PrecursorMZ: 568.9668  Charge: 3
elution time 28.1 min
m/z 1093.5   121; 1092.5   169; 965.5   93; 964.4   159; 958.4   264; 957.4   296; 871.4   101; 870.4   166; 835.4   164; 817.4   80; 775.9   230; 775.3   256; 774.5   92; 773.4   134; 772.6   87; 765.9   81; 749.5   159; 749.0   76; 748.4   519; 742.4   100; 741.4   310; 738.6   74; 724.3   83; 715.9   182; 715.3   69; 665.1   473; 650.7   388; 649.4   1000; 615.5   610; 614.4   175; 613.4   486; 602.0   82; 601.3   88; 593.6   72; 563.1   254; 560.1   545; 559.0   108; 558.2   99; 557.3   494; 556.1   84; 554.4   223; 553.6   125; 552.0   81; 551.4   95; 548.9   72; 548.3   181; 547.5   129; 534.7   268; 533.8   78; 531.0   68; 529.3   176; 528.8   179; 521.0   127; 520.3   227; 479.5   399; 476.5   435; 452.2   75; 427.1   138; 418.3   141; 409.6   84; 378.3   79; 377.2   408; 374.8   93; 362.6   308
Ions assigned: {"y3": 377.2, "y4": 476.5, "y5": 613.4, "y6": 741.4, "y7": 870.4, "y8": 957.4, "y8²⁺": 479.5, "y9²⁺": 528.8, "y10²⁺": 593.6, "b3": 520.3, "b4": 649.4, "b5": 748.4, "b6": 835.4, "b6²⁺": 418.3, "b7": 964.4, "b8": 1092.5, "b9²⁺": 615.5, "b10²⁺": 665.1, "b11²⁺": 715.3, "b12²⁺": 765.9, "b6-H2O": 817.4, "parent-H2O³⁺": 563.1, "y3 iso1": 378.3, "y5 iso1": 614.4, "y6 iso1": 742.4, "y7 iso1": 871.4, "b7 iso1": 965.5, "b8 iso1": 1093.5}
Candidates, best first: {"(tmtpro)-SGAEVSEQHVTTR": "99%"}
Theoretical neutral mass: 1703.8763 Da
Precursor mass error: +1.3 ppm
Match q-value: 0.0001
Protein match: Oxygen-regulated protein 1 (Rp1, P56716)
Taxon: Mus musculus
Order not fixed by the main ion series: S1-A3

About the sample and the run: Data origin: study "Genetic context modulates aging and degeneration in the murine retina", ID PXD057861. Sample organism: Mus musculus. Sample conditions: material: retina; mixed conditions: nine mouse strains at 4, 12 and 18 months, both sexes, plus pooled carrier channel. Protease: trypsin. The fragmentation method was CID, and the measurements were made on Orbitrap Eclipse. Low-resolution MS/MS; allow 0.5 m/z on fragment masses.